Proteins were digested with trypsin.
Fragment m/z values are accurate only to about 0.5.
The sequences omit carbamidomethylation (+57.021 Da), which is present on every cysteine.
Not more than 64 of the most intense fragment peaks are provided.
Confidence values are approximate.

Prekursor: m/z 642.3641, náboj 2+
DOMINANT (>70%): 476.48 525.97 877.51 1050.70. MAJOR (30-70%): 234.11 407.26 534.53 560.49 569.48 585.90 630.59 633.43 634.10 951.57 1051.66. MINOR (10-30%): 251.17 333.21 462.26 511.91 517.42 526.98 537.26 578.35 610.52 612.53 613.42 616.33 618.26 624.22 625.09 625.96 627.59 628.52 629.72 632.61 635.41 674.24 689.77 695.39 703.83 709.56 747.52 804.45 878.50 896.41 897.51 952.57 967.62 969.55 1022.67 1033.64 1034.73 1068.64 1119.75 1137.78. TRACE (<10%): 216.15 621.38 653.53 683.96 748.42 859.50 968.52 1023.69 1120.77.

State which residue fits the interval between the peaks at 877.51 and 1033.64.
Spacing 156.13 -> arginine (R), residue mass 156.10.

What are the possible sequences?
LHRPGSVGFVSK (confidence 0.99)

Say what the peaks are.
| m/z | ion |
|---|---|
| 216.15 | y2-H2O |
| 234.11 | y2 |
| 251.17 | b2 |
| 333.21 | y3 |
| 407.26 | b3 |
| 462.26 | y4-H2O |
| 476.48 | b9^2+ |
| 525.97 | b10^2+ |
| 537.26 | y5 |
| 569.48 | b11^2+ |
| 585.90 | y11^2+ |
| 633.43 | precursor-H2O^2+ |
| 747.52 | b7 |
| 748.42 | b7 isotope |
| 804.45 | b8 |
| 859.50 | y9-H2O |
| 877.51 | y9 |
| 878.50 | y9 isotope |
| 951.57 | b9 |
| 952.57 | b9 isotope |
| 1022.67 | a10 |
| 1033.64 | y10 |
| 1034.73 | y10 isotope |
| 1050.70 | b10 |
| 1051.66 | b10 isotope |
| 1137.78 | b11 |

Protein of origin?
ATP citrate synthase (CHLRE_02g088600v5, A0A2K3E135), residues 164 to 175.